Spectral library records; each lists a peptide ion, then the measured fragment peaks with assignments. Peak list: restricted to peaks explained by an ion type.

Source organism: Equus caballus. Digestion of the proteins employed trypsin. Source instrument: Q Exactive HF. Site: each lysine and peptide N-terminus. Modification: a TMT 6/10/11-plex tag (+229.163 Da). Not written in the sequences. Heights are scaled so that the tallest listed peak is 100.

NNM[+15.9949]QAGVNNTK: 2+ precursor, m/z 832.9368
800.944[100%] "precursor-CH4SO^2"
230.170[34%] "intact tag"
376.276[14%] "y1"
430.261[13%] "a2"
705.409[12%] "y4"
861.499[12%] "y6"
458.256[10%] "b2"
669.352[10%] "b4-CH4SO"
344.213[10%] "b1"
932.537[10%] "y7"
740.389[7%] "b5-CH4SO"
477.323[7%] "y2"
797.410[7%] "b6-CH4SO"
541.293[6%] "b3-CH4SO"
896.479[6%] "b7-CH4SO"
591.366[6%] "y3"
316.218[5%] "a1"
1060.595[5%] "y8"
1010.521[4%] "b8-CH4SO"
1143.632[4%] "y9-CH4SO"
1257.675[4%] "y10-CH4SO"
1043.569[4%] "y8-NH3"
824.430[4%] "precursor-NH3^2"
Match confidence: near certain, 99%